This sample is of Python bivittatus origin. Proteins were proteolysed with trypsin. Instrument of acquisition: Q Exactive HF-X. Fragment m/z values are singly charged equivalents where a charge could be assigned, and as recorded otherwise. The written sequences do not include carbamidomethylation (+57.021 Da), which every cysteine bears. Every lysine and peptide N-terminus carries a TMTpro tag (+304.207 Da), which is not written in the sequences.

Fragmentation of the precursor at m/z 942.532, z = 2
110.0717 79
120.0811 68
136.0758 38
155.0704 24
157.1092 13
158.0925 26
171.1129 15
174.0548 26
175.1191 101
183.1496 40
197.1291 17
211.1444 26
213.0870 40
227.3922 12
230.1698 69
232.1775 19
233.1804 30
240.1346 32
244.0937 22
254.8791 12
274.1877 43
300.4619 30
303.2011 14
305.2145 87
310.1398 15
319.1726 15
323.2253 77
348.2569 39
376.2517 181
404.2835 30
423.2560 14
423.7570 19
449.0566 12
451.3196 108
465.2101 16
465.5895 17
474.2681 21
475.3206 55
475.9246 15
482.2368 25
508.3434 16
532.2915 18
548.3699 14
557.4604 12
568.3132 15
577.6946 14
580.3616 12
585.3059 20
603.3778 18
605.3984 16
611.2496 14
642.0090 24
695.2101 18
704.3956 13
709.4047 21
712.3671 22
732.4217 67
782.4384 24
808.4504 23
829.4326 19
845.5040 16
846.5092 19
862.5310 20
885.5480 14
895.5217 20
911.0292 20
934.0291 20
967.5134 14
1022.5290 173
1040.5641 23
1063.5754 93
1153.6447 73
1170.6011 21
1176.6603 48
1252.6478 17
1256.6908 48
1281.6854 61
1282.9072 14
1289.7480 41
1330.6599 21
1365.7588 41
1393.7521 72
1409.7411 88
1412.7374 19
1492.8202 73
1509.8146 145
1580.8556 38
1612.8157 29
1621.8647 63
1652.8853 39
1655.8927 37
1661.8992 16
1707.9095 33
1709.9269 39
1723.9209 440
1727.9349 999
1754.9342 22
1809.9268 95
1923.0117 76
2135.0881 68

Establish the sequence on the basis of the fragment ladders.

Precursor m/z 942.532, charge 2+, neutral mass 1883.049 Da.

y series, C-terminal end first, starting from the mass of water plus a proton (19.018):
y1 175.1191: +156.1013 = R
y3 319.1726: +144.0535 = possibly G + S (order not shown)
y4 482.2368: +163.0642 = Y
y? 1281.6854: +799.4486 = an unassigned stretch
y? 1409.7411: +128.0557 = Q
The whole peptide (MH+) lies 474.32 above the last y ion, matching possibly A + V, or G + L/I, after taking off the terminal +304.21 (order not shown)

Reading the b ions from the N-terminus, with a proton (1.007) as the start:
b1 376.2517: +375.2444 = A with the terminal +304.21
b2 475.3206: +99.0689 = V
b3 603.3778: +128.0572 = Q
b4 732.4217: +129.0439 = E
b5 845.5040: +113.0823 = L/I
b? 1063.5754: +218.0714 = possibly A + M(+15.99), or M + S (order not shown)
b? 1176.6603: +113.0849 = L/I
b? 1289.7480: +113.0877 = L/I

From b 1289.7480, y 482.2368 and the neutral mass: 113.08 = L/I

The steps fix AVQEL{218.0714}LLLY{144.0535}R, where a mass stands for residues that they leave open. I and L are not distinguished.

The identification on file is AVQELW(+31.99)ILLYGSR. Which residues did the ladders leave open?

Gap 218.0714 -> W(+31.99) (218.069)
Gap 144.0535 -> GS (144.053)
The peptide's calculated mass is 1883.048 Da.

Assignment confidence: strong, 90%
Identified fragments:
136.0758 → immonium Y
157.1092 → y1-H2O
158.0925 → y1-NH3
175.1191 → y1
305.2145 → whole tag
319.1726 → y3
348.2569 → a1
376.2517 → b1
465.2101 → y4-NH3
475.3206 → b2
482.2368 → y4
568.3132 → y9-NH3 2+
603.3778 → b3
732.4217 → b4
845.5040 → b5
1022.5290 → y8-NH3
1063.5754 → b6
1176.6603 → b7
1281.6854 → y10
1289.7480 → b8
1409.7411 → y11